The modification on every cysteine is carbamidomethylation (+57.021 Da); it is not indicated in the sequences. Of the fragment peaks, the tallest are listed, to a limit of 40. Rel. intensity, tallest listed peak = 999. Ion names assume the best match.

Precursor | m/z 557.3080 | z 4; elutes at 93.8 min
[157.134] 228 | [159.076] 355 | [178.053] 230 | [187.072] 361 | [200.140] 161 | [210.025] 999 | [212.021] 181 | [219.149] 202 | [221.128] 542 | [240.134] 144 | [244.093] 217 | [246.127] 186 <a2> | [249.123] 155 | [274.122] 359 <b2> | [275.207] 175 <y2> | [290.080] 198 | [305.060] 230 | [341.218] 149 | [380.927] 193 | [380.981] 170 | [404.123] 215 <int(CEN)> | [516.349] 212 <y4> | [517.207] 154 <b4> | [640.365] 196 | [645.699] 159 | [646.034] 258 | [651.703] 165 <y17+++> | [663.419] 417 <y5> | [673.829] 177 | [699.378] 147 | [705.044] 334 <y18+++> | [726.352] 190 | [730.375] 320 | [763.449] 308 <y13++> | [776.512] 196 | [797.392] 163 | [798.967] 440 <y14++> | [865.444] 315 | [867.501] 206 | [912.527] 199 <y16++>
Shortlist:
1) LCENIAGHLKDAQIFIQKK 0.50
2) LCENIAGHLKDAQLFIQKK 0.50
I/L variants: identical fragment masses.
Neutral mass: 2225.203 Da

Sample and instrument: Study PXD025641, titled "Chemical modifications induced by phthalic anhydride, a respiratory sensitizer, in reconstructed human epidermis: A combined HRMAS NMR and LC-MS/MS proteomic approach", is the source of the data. The specimen is from Homo sapiens. Sample details: material: reconstructed human epidermis. The proteins had been digested by trypsin. Instrument used: Q Exactive HF.